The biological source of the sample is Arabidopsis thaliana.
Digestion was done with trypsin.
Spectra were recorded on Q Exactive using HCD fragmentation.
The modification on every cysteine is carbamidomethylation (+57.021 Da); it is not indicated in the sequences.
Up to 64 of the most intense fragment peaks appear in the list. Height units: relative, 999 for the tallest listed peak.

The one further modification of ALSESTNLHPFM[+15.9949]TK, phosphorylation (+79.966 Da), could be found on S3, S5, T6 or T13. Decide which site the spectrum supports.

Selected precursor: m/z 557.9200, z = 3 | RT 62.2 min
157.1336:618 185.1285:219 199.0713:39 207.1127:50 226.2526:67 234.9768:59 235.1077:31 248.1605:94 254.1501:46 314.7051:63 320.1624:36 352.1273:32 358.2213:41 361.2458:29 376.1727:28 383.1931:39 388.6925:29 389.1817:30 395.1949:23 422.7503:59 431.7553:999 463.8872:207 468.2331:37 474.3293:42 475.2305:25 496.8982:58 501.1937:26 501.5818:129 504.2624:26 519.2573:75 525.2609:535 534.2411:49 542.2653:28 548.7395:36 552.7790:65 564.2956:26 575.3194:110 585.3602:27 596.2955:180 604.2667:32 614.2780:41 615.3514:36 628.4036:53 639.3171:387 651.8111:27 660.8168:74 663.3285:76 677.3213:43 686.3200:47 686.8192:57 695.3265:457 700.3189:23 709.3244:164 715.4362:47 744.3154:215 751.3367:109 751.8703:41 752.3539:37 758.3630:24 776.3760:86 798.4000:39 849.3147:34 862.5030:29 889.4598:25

Checked against b3 at 352.1273, y10^2 at 596.2955 and y11^2 at 660.8168: S3 fits, no fit for S5. What is seen for y9^2 at 552.7790, y10^2 at 596.2955 and y11^2 at 660.8168 fits S3 and does not fit T6. It is S3, and not T13, that fits y2 at 248.1605, y10^2 at 596.2955 and y5 at 639.3171. It is on S3, making the peptide ALS[+79.9663]ESTNLHPFM[+15.9949]TK.

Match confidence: almost certain, 99%
Marked peaks: a2 (157.1336), b2 (185.1285), y2 (248.1605), b3-H3PO4 (254.1501), y5^2 (320.1624), b3 (352.1273), b4-H3PO4 (383.1931), y6^2 (388.6925), y3 (395.1949), b9-H3PO4^2 (468.2331), p-H3PO4^3 (525.2609), y13^3 (534.2411), y4 (542.2653), y9^2 (552.7790), y10-CH4SO^2 (564.2956), y5-CH4SO (575.3194), y10^2 (596.2955), y5 (639.3171), y11-H2O^2 (651.8111), y11^2 (660.8168), y12-H3PO4^2 (695.3265), y12^2 (744.3154), y13-H3PO4^2 (751.8703), y6-H2O (758.3630), y6 (776.3760), b8-H3PO4 (798.4000), y7 (889.4598)